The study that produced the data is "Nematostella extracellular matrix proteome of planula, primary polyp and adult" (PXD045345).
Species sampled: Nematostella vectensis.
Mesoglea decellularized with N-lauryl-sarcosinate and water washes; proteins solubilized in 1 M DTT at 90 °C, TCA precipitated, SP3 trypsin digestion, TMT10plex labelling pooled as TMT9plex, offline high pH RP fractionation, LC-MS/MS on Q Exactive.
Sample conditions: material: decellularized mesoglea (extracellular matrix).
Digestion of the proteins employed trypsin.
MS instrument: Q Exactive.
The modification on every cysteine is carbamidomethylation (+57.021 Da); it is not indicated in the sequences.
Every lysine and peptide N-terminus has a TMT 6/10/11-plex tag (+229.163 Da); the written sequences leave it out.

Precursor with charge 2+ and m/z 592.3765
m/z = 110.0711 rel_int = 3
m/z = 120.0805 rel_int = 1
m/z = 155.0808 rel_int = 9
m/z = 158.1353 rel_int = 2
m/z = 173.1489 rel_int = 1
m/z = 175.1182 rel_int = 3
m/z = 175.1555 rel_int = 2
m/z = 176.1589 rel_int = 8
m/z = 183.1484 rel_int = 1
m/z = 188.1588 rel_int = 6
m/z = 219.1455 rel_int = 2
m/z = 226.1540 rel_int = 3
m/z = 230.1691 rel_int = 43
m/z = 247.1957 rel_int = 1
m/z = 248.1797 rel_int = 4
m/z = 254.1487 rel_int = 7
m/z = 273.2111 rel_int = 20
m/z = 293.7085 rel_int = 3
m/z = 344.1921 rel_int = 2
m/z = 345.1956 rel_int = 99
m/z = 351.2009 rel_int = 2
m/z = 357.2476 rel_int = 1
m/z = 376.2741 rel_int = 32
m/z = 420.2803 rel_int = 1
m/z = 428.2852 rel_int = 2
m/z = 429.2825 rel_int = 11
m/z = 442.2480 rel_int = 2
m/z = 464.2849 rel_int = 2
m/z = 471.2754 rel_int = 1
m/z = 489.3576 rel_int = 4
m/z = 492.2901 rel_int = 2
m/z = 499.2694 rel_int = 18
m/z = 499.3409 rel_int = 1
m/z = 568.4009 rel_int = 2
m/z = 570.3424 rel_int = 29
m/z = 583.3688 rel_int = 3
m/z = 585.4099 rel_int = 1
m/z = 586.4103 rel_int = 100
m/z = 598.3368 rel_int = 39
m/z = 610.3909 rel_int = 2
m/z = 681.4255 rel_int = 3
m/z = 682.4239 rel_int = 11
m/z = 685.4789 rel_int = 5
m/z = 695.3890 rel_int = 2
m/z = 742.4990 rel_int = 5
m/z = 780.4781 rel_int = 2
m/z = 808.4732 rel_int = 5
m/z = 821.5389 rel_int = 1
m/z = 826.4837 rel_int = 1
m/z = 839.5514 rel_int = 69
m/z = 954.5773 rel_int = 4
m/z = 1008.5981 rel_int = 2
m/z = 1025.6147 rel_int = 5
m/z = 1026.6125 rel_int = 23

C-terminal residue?
Residue: lysine (K).

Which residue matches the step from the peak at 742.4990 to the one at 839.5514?
The gap amounts to 97.0524; the matching residue is proline (P) at residue mass 97.0528.

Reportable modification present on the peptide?
No, there is none to report.

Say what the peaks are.
155.0808 int(PG)
230.1691 tag ion
254.1487 int(PGV)
345.1956 b1
351.2009 int(PGVP)
376.2741 y1
420.2803 y6^2
442.2480 b2
464.2849 int(PGVPL)
471.2754 a3
489.3576 y2
499.2694 b3
568.4009 y3-H2O
570.3424 a4
583.3688 prec-H2O^2
586.4103 y3
598.3368 b4
685.4789 y4
695.3890 b5
742.4990 y5
780.4781 a6
808.4732 b6
839.5514 y6

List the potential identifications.
DPGVPLK
Reliability: 0.99

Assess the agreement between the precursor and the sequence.
m/z calculated: 592.3762. Resulting error: +0.5 ppm.